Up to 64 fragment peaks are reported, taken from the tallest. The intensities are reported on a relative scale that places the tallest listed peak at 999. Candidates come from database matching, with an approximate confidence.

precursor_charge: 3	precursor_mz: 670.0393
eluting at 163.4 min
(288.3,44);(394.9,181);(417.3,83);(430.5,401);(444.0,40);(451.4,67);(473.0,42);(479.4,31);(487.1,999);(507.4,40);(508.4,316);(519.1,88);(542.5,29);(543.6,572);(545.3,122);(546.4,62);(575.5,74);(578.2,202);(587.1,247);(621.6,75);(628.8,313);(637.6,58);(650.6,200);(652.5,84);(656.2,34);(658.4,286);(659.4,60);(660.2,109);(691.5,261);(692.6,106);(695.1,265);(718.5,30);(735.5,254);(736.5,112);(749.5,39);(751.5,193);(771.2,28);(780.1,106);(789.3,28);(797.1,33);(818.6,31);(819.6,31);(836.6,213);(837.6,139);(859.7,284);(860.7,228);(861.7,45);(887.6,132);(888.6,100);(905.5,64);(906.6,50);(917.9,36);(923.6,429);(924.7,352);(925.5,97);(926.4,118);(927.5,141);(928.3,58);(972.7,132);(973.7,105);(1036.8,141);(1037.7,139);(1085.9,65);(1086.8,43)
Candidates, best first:
1) (tmtpro)-SADLPAIISTW(kyn)QELR: 0.90
Modifications: a TMTpro tag on the N-terminus and oxidation to kynurenine on W11
Monoisotopic mass: 2007.0961 Da
Precursor mass error: -0.0 ppm
Intensity explained: 62%
Cleavages seen: 9 of 14
Organism: Homo sapiens
Measured neutral mass: 2007.096 Da
Stretches of unproven order: S1-L4, P5-A6, L14-R15
Explained peaks: 288.3 -> y_2 +LR, 417.3 -> y_3 +E, 545.3 -> y_4 +Q, 735.5 -> y_5 +W(kyn), 836.6 -> y_6 +T, 923.6 -> y_7 +S, 1036.8 -> y_8 +I, 519.1 -> y_8++, 575.5 -> y_9++ +I, 691.5 -> b_4, 859.7 -> b_6 +PA, 430.5 -> b_6++, 972.7 -> b_7 +I, 487.1 -> b_7++, 1085.9 -> b_8 +I, 543.6 -> b_8++, 587.1 -> b_9++ +S, 637.6 -> b_10++ +T, 718.5 -> y_5-NH3, 818.6 -> y_6-H2O, 819.6 -> y_6-NH3, 905.5 -> y_7-H2O, 650.6 -> y_11-H2O++, 578.2 -> b_9-H2O++, 628.8 -> b_10-H2O++, 692.6 -> b_4 13C, 736.5 -> y_5 13C, 837.6 -> y_6 13C, 973.7 -> b_7 13C, 1086.8 -> b_8 13C

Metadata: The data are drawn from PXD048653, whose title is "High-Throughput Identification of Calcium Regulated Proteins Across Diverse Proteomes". Sample organism: Homo sapiens. Proteome integral solubility alteration (PISA) thermal stability assays were used to find proteins whose thermostability changes with calcium, across human cell lysate, yeast lysate and mouse mitochondria. In these runs, HEK293T lysates treated with EGTA, calcium, magnesium or calcium plus magnesium were heated over a 42-62 °C gradient, and the soluble fractions were TMTpro-multiplexed and fractionated. Sample details: strain: HEK293T; material: cell lysate, soluble fraction after heating; treatment: thermal gradient 42-62 °C (PISA). Protein digestion was performed with trypsin. Mass spectrometer Orbitrap Eclipse, fragmentation CID. Low-resolution MS/MS; allow 0.5 m/z on fragment masses.